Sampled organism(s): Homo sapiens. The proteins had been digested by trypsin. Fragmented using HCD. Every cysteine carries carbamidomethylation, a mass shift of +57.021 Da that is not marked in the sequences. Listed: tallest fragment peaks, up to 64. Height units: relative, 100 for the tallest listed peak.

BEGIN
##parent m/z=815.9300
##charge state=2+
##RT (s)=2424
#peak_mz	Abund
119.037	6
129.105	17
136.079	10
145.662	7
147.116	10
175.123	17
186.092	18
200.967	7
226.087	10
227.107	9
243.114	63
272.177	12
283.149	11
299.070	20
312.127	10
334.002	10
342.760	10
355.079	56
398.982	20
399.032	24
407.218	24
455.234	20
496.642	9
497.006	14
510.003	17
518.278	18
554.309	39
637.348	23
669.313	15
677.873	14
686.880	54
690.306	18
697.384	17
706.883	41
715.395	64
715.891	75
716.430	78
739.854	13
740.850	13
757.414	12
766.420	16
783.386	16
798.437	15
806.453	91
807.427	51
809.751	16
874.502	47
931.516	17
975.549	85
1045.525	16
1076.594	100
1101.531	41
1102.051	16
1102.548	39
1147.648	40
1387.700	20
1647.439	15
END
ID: VTGPQATTGTPLVTMR as its M+1 isotope
Assignment confidence: 50%
Close rivals: VTGPQ[Deamidated]ATTGTPLVTMR (10%); something else (40%)
The 1 Da shift has two readings: isotope or deamidation.
Neutral mass: 1629.845 Da (M+1 peak)
Fragment ions, taking the likeliest candidate: {"y10": 1076.594, "y13-18^2": 677.873}